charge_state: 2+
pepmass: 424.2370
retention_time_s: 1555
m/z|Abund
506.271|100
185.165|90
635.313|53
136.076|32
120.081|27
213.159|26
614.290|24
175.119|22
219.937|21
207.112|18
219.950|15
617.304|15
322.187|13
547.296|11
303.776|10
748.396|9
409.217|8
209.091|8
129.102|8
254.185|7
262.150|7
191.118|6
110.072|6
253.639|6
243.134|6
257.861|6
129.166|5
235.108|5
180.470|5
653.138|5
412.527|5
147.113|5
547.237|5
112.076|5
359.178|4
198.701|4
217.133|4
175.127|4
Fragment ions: 506.271: y4 | 185.165: a2 | 635.313: y5 | 120.081: F immonium | 213.159: b2 | 175.119: y1 | 207.112: internal FS-CO | 617.304: y5-H2O | 748.396: y6 | 409.217: y3 | 262.150: y2 | 253.639: y4^2 | 243.134: internal IE | 235.108: internal FS
Best hit: VIEPFSR
Confidence: almost certain
Not ruled out: none
Modifications: none
Bond coverage: 6 of 6
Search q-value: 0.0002
From protein: 26S proteasome non-ATPase regulatory subunit 11 (PSMD11, O00231)
Protein positions: 338-344
Organism: Homo sapiens
Order not fixed by the main ion series: none

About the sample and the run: Species of origin: Homo sapiens. Laser capture microdissected tissue, trypsin digestion, peptides eluted in 30% acetonitrile and desalted; UltiMate 3000 RSLC coupled to Q Exactive HF, label-free. Conditions of this sample: material: lung tissue, laser capture microdissected; clinical group: idiopathic pulmonary fibrosis. Protein cleavage by trypsin. The instrument was Q Exactive HF, and the fragmentation method was HCD.